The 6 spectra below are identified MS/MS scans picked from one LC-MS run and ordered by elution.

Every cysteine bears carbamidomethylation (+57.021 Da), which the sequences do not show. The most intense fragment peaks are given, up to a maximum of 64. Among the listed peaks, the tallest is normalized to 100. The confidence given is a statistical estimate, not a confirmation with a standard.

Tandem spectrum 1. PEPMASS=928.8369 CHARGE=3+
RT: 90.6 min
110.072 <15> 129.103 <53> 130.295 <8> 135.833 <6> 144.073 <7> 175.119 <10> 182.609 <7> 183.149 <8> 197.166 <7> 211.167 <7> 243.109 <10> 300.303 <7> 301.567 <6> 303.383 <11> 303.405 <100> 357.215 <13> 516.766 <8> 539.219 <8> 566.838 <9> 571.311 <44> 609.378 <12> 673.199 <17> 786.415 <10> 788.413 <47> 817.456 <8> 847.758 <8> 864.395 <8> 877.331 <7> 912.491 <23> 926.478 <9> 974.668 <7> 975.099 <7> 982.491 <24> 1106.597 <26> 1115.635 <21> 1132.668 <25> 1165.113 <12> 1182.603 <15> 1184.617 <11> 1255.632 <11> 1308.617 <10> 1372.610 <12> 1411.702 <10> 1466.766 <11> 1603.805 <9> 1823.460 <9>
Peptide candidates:
* KLDVDPAKVNVHGGAVSIGHPIGMSGAR isolated at M+2 [90%]
Modifications: none
Matched intensity: 32%
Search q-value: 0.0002
Identified fragments:
- 788.413: y8
- 571.311: b5
- 1106.597: y23 2+
- 982.491: y10
- 1182.603: y12
- 110.072: imm(H)
- 357.215: b3
- 609.378: internal PAKVNV
- 1466.766: y16
- 175.119: y1
- 1603.805: y17

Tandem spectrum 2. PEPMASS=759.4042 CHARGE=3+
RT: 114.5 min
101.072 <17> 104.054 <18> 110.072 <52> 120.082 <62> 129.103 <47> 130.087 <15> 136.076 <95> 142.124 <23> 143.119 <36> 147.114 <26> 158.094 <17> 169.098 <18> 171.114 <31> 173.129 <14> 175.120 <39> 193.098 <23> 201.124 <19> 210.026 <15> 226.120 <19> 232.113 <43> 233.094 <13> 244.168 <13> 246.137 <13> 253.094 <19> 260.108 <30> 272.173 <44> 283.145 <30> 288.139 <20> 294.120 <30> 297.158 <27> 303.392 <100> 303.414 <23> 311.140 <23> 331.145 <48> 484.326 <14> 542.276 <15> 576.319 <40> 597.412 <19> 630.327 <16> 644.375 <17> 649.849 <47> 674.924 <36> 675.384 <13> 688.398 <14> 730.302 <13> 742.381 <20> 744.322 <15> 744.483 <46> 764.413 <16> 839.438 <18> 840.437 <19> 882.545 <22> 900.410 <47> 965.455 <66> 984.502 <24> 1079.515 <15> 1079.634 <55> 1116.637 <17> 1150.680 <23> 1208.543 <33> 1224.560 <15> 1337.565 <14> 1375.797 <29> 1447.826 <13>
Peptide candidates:
* CVAFHDVAPQAPTHFLVIPR isolated at M+1 [99%]
Modifications: only the fixed ones
Matched intensity: 35%
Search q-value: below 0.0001
Identified fragments:
- 120.082: imm(F)
- 1079.634: y9
- 110.072: imm(H)
- 331.145: b3
- 900.410: b8
- 744.483: y6
- 272.173: y2
- 232.113: a2
- 175.120: y1
- 260.108: b2
- 1375.797: y12
- 297.158: internal APQ
- 1150.680: y10
- 597.412: y5
- 101.072: imm(Q)
- 158.094: y1-NH3
- 484.326: y4
- 688.398: y12 2+
- 730.302: b6

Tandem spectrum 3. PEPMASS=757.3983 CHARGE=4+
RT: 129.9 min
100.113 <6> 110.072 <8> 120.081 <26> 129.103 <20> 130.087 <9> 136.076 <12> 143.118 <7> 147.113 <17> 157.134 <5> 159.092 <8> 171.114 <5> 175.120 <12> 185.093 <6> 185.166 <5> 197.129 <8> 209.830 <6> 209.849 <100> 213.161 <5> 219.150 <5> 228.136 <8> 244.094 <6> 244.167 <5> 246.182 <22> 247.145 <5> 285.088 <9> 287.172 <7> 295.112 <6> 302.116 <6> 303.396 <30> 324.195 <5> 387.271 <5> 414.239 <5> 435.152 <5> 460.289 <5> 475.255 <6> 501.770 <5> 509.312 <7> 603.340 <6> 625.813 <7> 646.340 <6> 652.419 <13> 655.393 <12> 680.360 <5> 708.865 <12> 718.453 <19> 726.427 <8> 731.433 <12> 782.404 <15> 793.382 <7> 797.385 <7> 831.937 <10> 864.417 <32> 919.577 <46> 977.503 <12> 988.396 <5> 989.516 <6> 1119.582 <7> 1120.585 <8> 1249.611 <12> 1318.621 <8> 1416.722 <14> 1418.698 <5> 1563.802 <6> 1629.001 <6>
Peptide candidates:
* KSTLTDM[Oxidation]AIASGGIVFGDDADLVKLEDVK isolated at M+2 [99%]
Modifications: oxidation on M7
Matched intensity: 36%
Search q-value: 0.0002
Identified fragments:
- 864.417: b8
- 120.081: imm(F)
- 246.182: y2
- 129.103: y1-H2O
- 147.113: y1
- 782.404: y14 2+
- 1416.722: y13
- 708.865: y13 2+
- 1249.611: b13
- 731.433: y6
- 977.503: b9
- 831.937: y15 2+
- 130.087: y1-NH3
- 228.136: internal GGI
- 159.092: b3 2+
- 793.382: b7
- 1563.802: y14
- 603.340: y5
- 646.340: b6
- 435.152: internal FGDD
- 680.360: y12 2+

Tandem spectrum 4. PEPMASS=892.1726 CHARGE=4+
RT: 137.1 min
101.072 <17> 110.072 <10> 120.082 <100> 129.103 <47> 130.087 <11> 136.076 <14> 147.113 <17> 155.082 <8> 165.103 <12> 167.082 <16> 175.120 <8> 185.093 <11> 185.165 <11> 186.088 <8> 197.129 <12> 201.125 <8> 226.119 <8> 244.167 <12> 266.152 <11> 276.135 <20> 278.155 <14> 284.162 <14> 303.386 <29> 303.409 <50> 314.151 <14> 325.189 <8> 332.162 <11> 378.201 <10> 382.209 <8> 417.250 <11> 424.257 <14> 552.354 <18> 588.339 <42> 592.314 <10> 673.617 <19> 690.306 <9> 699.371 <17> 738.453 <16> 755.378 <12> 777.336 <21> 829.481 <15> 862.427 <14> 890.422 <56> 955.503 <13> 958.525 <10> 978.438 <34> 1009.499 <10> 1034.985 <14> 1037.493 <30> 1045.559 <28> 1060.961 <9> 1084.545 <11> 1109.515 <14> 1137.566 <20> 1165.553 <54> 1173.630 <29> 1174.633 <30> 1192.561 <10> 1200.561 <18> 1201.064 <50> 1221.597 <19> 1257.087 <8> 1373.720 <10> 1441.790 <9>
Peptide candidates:
* FRCPESLFQPSFLGMESCGIHETVYNSIMK isolated at M+1 [90%]
Modifications: only the fixed ones
Matched intensity: 52%
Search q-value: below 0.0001
Identified fragments:
- 120.082: imm(F)
- 890.422: b7
- 1165.553: b9
- 1201.064: y21 2+ 13C
- 129.103: y1-H2O
- 978.438: y17 2+
- 1037.493: b8
- 777.336: b6
- 1221.597: y10
- 1200.561: y21 2+
- 101.072: imm(Q)
- 147.113: y1
- 136.076: imm(Y)
- 278.155: y2
- 1034.985: y18 2+
- 862.427: a7
- 314.151: internal PSF-H2O
- 955.503: y8
- 755.378: y6
- 332.162: internal PSF
- 130.087: y1-NH3
- 1084.545: y9
- 110.072: imm(H)
- 1009.499: a8
- 592.314: y5
- 690.306: b5

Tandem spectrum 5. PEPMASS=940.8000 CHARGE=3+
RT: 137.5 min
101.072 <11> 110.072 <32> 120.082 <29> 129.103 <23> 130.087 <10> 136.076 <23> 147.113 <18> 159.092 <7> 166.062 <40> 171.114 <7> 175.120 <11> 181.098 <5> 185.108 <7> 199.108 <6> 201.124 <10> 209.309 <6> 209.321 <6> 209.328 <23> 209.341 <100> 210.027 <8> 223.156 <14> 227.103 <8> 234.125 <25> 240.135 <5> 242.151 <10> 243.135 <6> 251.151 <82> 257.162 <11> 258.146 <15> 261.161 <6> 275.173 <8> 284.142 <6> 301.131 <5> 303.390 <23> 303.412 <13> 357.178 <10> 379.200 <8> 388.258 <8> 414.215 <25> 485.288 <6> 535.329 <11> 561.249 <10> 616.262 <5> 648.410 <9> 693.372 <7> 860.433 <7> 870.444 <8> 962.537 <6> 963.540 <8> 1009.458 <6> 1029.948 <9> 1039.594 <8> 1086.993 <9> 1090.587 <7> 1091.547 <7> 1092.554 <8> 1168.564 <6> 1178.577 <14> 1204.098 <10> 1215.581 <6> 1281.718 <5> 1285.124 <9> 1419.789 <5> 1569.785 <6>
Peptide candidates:
* IHYADTGDGVWGEHEIDYILFLQK isolated at M+1 [90%]
Modifications: none
Matched intensity: 49%
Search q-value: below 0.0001
Identified fragments:
- 251.151: b2
- 110.072: imm(H)
- 120.082: imm(F)
- 414.215: b3
- 234.125: b4-H2O 2+
- 129.103: y1-H2O
- 136.076: imm(Y)
- 147.113: y1
- 258.146: y2-NH3
- 223.156: a2
- 257.162: y2-H2O
- 101.072: imm(Q)
- 535.329: y4
- 242.151: internal LQ
- 130.087: y1-NH3
- 1285.124: y22 2+
- 1029.948: b18 2+
- 648.410: y5
- 1039.594: y8
- 275.173: y2
- 388.258: y3
- 159.092: imm(W)
- 261.161: internal LF
- 243.135: internal EI
- 301.131: internal HY
- 1281.718: y10

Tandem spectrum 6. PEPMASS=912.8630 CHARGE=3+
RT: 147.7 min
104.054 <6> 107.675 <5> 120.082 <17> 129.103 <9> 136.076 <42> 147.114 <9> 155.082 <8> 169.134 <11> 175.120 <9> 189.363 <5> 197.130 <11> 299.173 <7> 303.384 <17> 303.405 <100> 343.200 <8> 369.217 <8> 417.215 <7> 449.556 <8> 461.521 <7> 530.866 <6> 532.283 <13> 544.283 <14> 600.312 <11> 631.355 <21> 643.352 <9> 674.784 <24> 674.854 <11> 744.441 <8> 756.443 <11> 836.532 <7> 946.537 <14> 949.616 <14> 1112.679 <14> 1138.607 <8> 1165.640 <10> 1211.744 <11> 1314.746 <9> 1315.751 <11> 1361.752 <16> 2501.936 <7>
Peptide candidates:
* LLKDVPLGLYVYPVLQAADIMLYK isolated at M+1 [90%]
Modifications: none
Matched intensity: 29%
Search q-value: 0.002
Identified fragments:
- 136.076: imm(Y)
- 1361.752: y12
- 1112.679: b10
- 949.616: b9
- 169.134: b3-H2O 2+
- 1211.744: b11
- 1165.640: y10
- 147.114: y1
- 129.103: y1-H2O
- 343.200: internal KDV
- 836.532: b8
- 104.054: imm(M)

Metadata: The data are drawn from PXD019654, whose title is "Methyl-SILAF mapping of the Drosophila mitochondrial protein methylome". The sample derives from Drosophila melanogaster. Digested with trypsin. The fragmentation method was HCD.